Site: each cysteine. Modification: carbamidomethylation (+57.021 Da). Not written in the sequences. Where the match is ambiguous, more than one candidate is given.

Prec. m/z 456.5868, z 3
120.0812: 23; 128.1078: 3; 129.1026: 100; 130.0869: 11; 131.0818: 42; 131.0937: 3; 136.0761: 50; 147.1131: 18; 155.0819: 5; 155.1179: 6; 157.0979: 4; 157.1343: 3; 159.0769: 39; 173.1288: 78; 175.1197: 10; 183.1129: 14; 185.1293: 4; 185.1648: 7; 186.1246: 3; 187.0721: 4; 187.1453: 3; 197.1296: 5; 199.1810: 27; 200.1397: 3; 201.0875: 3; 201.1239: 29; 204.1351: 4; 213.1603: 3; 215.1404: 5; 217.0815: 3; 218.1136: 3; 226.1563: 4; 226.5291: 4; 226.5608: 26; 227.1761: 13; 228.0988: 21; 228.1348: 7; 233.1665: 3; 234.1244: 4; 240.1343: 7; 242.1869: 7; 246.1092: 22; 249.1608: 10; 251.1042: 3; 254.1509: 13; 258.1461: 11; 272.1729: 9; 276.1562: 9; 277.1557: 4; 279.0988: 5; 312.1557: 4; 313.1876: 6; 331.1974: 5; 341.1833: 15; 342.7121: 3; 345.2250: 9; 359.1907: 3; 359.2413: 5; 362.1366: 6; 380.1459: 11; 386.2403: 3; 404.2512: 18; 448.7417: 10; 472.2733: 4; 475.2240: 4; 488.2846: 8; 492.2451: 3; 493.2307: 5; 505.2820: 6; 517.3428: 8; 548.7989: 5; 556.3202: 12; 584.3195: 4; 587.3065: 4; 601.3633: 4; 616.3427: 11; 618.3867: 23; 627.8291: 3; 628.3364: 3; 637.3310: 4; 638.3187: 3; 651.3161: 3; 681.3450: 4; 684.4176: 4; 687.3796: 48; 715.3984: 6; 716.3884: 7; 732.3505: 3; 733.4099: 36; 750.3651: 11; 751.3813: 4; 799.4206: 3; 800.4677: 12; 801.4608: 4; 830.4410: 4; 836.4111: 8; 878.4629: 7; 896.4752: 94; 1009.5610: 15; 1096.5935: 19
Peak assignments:
- 147.1131: y1 +K
- 276.1562: y2 +E
- 404.2512: y3 +K
- 517.3428: y4 +L
- 618.3867: y5 +T
- 733.4099: y6 +D
- 896.4752: y7 +Y
- 448.7417: y7++
- 1009.5610: y8 +I
- 505.2820: y8++
- 1096.5935: y9 +S
- 548.7989: y9++
- 584.3195: y10++ +A
- 627.8291: y11++ +S
- 201.1239: b2 +IS
- 359.1907: b4 +AS
- 472.2733: b5 +I
- 750.3651: b7 +YD
- 129.1026: y1-H2O
- 130.0869: y1-NH3
- 258.1461: y2-H2O
- 386.2403: y3-H2O
- 601.3633: y5-NH3
- 715.3984: y6-H2O
- 716.3884: y6-NH3
- 878.4629: y7-H2O
- 183.1129: b2-H2O
- 254.1509: b3-H2O
- 341.1833: b4-H2O
- 732.3505: b7-H2O
- 173.1288: a2
- 331.1974: a4
- 131.0818: int SA-CO
- 159.0769: int SA
- 187.1453: int TL-CO
- 197.1296: int TL-H2O
- 215.1404: int TL
- 217.0815: int DT
- 228.0988: int SAS-H2O
- 242.1869: int LK
- 246.1092: int SAS
- 249.1608: int IY-CO
- 251.1042: int YD-CO
- 277.1557: int IY
- 279.0988: int YD
- 362.1366: int YDT-H2O
- 380.1459: int YDT
- 493.2307: int IYDT
- 136.0761: imm. Y
- 628.3364: y11++ isotope
Top hit: ISASIYDTLKEK
How sure: secure, 99%
Formula: C61H102N14O21; Precursor mass error: +3.0 ppm; Matched intensity: 70%; Backbone bonds with an ion: 11 of 11; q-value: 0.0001; Protein match: Xaa-Pro aminopeptidase (Ferpe_0658, H9UB94); Taxon: Fervidobacterium pennivorans

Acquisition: The sample was taken from Fervidobacterium pennivorans DSM 9078. Conditions of this sample: strain: DSM 9078; genome: CP003260. Digestion: trypsin. Spectrometer: Orbitrap Exploris 480.